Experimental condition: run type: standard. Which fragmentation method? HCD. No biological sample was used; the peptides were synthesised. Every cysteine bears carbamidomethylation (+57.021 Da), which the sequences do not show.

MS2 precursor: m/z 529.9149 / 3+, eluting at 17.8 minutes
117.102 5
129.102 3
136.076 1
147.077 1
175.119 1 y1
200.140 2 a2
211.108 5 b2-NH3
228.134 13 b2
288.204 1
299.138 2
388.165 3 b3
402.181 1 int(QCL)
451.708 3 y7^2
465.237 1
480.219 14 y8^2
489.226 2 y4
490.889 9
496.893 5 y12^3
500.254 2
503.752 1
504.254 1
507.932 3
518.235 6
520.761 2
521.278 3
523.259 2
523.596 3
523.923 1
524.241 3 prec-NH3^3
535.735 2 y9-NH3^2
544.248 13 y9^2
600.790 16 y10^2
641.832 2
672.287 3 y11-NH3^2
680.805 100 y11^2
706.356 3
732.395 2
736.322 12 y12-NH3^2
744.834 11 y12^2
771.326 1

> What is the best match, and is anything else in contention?
VQCLQGPCRPGCR
Posterior probability: 0.99